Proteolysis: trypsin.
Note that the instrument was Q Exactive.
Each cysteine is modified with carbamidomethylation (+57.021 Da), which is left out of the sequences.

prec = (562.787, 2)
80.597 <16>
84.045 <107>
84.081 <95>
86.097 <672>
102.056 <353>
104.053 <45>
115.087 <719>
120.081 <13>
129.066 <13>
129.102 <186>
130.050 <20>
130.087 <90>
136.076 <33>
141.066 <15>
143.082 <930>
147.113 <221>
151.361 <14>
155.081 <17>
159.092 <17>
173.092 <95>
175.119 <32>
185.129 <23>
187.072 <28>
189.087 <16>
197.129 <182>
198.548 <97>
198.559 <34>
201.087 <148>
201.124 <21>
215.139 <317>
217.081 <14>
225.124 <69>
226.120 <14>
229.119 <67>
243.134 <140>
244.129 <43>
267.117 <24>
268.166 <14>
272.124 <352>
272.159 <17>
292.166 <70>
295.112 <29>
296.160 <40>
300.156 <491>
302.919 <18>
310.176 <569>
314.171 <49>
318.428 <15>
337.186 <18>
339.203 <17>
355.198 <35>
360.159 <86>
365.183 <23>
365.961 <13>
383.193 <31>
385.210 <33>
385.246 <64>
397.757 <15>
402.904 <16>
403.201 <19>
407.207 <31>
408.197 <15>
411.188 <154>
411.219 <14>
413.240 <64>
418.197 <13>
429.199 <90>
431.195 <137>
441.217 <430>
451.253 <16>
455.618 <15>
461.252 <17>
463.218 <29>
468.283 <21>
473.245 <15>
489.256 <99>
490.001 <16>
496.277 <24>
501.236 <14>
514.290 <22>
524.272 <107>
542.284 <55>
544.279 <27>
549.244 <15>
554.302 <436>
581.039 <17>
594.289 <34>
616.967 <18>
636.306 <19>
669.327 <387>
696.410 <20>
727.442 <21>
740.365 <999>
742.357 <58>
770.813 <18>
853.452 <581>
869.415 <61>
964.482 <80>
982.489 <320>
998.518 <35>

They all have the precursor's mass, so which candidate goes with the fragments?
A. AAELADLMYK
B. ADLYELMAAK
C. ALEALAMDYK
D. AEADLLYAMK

The answer is AAELADLMYK, option A. Matched b and y ions stand at 11 for A, 4 for B, 6 for C and 4 for D.

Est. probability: 99%
Peak identities: imm E-H2O 84.045, imm K-NH3 84.081, imm L/I 86.097, imm E 102.056, imm M 104.053, a2 115.087, y1-H2O 129.102, y1-NH3 130.087, imm Y 136.076, b2 143.082, y1 147.113, internal AE-CO 173.092, internal LA 185.129, internal AD 187.072, internal AE 201.087, internal DL-CO 201.124, internal EL-CO 215.139, internal EL-H2O 225.124, internal DL 229.119, internal EL 243.134, a3 244.129, internal MY-CO 267.117, b3 272.124, y2-H2O 292.166, internal MY 295.112, internal AEL-H2O 296.160, internal LAD 300.156, y2 310.176, internal AEL 314.171, internal DLM 360.159, b4 385.210, internal LMY 408.197, internal LADL 413.240, internal ELAD 429.199, internal ADLM 431.195, y3 441.217, y4 554.302, y5 669.327, y6 740.365, y7 853.452, y8-H2O 964.482, y8 982.489